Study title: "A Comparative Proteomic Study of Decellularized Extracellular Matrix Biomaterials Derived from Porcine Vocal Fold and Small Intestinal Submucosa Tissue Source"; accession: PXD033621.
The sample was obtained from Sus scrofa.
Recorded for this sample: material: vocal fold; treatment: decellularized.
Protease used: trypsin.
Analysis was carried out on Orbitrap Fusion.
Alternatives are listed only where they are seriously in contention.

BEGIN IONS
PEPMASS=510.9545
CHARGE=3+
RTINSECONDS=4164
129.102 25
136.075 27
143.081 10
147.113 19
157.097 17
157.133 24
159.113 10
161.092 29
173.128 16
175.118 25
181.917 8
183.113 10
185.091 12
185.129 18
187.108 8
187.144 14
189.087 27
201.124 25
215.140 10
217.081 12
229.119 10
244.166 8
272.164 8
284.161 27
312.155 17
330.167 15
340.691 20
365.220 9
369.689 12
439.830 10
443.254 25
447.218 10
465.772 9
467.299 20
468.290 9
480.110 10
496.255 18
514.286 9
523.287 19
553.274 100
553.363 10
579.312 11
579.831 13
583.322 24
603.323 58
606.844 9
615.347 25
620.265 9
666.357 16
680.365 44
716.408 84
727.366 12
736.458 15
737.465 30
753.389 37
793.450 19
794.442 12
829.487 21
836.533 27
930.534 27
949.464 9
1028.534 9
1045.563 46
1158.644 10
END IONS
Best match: TSIAIDTIINQK[Carboxymethyl]R (0.70)
Peak labels:
161.09 → a2+
175.12 → y1+
189.09 → b2+
284.16 → b3-H2O+
312.16 → internal-IDT-H2O
330.17 → internal-IDT
465.77 → y7++
468.29 → b5-H2O+
514.29 → y8-H2O++
523.29 → y8++
579.83 → y9++
603.32 → y4+
606.84 → y10-NH3++
615.35 → y10++
716.41 → y5+
829.49 → y6+
930.53 → y7+
1028.53 → y8-NH3+
1045.56 → y8+
1158.64 → y9+